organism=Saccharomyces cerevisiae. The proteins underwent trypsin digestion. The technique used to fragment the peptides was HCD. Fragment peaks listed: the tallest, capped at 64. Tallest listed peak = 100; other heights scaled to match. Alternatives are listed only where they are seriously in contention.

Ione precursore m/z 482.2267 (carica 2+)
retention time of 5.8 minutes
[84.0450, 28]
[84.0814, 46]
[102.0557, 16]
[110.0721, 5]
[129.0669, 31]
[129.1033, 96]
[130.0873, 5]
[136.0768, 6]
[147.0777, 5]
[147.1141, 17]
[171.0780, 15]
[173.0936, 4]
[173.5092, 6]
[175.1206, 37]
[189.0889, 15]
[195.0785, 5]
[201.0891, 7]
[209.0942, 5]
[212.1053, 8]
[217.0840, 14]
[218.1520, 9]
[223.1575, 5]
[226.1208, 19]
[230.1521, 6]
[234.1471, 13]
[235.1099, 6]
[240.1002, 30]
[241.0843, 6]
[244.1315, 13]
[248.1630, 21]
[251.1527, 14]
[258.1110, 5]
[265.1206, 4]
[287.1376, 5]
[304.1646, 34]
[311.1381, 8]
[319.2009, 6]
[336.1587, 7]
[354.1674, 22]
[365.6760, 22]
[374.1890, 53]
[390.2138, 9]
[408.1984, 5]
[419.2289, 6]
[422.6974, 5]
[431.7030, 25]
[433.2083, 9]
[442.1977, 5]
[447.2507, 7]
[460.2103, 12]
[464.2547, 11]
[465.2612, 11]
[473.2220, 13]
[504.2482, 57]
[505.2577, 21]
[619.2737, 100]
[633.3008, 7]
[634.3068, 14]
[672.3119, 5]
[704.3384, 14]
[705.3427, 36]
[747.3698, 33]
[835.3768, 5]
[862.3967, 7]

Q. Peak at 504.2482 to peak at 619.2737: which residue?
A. The distance between the peaks is 115.0255, which fits the residue mass of aspartate (D), 115.0269.

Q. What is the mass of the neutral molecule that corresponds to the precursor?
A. From (m/z − 1.00728) × 2 we get 962.439 Da.

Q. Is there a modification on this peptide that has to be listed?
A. No, nothing to report.

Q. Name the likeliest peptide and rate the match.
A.
1. TDKDAEER | confident

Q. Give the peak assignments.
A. imm E-18 84.0450; imm K-17 84.0814; imm E 102.0557; internal AE-28 173.0936; y1 175.1206; a2 189.0889; internal AE 201.0891; b2 217.0840; internal DK 244.1315; y2-17 287.1376; y2 304.1646; y6-17^2+ 365.6760; y6^2+ 374.1890; y7-18^2+ 422.6974; y7^2+ 431.7030; y3 433.2083; b4-18 442.1977; b4 460.2103; precursor-18^2+ 473.2220; y4 504.2482; y5 619.2737; y6 747.3698; y7 862.3967

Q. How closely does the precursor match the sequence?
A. We calculate m/z 482.2225, so the error is +8.7 ppm.

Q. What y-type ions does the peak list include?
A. y1, y2, y3, y4, y5, y6 and y7.

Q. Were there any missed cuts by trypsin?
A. Yes, 1: after K3.